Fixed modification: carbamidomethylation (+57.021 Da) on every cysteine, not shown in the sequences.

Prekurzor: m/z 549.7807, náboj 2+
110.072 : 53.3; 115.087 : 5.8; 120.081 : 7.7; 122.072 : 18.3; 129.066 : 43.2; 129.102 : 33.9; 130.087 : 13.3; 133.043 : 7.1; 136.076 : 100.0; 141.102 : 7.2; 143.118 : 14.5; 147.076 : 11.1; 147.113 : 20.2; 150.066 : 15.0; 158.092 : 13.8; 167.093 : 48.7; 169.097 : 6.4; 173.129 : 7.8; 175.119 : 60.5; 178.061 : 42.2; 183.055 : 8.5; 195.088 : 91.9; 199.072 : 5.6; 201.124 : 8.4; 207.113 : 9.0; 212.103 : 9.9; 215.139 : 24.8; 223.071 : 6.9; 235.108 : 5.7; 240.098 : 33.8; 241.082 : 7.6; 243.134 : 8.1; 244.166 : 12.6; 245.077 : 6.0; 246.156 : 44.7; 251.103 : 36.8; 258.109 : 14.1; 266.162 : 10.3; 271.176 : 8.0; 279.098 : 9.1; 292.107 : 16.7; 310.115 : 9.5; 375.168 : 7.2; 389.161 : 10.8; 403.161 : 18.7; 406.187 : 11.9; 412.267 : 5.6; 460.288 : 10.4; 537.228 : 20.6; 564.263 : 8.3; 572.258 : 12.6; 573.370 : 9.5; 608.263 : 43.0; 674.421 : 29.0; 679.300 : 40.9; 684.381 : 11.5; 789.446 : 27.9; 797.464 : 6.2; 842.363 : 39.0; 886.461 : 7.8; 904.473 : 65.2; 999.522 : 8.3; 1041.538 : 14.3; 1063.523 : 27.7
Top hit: GHDDTLTAIR
P(correct): 99%
Alternatives: none in contention
Precursor mass error: +0.3 ppm | Share of listed intensity explained: 35% | Bond coverage: 8 of 9 | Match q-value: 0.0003 | Measured neutral mass: 1097.547 Da | Residues whose order the peaks leave open: T7-A8
Identified fragments: 175.12 -> y1, 460.29 -> y4, 573.37 -> y5, 674.42 -> y6, 789.45 -> y7, 904.47 -> y8, 1041.54 -> y9, 195.09 -> b2, 310.12 -> b3, 406.19 -> b8++, 158.09 -> y1-NH3, 271.18 -> y2-NH3, 886.46 -> y8-H2O, 292.11 -> b3-H2O, 167.09 -> a2, 110.07 -> immonium H

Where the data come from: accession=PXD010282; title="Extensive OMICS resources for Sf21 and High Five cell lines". The study covers Spodoptera frugiperda and Trichoplusia ni. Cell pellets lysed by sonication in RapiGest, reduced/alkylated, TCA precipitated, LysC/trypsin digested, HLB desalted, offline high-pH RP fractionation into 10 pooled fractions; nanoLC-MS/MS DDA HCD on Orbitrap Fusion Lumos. Sample conditions: strain: Sf21; material: cells; extract: tryptic peptides, high pH reversed-phase prefractionated; method: MaxQuant Andromeda peak list, HCD FTMS. Protease: trypsin. Processing: isotope clusters collapsed and converted to charge 1; other peaks left as measured.